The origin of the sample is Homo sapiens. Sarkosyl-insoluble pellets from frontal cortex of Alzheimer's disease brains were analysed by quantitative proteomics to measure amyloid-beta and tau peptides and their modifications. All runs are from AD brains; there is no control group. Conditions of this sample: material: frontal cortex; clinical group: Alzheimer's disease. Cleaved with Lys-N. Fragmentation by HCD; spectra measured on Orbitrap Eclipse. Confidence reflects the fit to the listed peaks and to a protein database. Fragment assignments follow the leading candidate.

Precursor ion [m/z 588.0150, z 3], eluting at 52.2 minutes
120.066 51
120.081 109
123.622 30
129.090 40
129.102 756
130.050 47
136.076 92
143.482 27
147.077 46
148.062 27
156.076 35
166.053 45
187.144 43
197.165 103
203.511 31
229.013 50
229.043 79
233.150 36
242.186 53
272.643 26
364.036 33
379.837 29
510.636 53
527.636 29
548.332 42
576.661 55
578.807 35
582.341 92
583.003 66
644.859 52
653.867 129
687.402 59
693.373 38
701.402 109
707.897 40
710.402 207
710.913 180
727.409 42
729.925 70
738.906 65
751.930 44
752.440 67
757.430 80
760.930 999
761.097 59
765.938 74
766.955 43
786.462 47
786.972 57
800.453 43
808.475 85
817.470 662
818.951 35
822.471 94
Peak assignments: 120.066 -> y1, 120.081 -> Imm-F, 233.150 -> y2, 242.186 -> b2, 582.341 -> parent-NH3(3+), 644.859 -> y11-H2O(2+), 653.867 -> y11(2+), 687.402 -> y6, 701.402 -> y12-H2O(2+), 710.402 -> y12(2+), 751.930 -> y13-H2O(2+), 760.930 -> y13(2+), 800.453 -> b7-H2O, 808.475 -> y14-H2O(2+), 817.470 -> y14(2+)
Possible sequences:
#1 KLTLTFNRTRQAVIT, probability 99%
Chemical formula: C78H136N24O22 | Monoisotopic mass: 1761.0261 Da | Precursor error: -1.7 ppm | Cleavages seen: 7 of 14 | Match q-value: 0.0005 | Protein's organism: Homo sapiens | Observed mass: 1761.023 Da | Residues the ladder does not order: T5-T9, R10-V13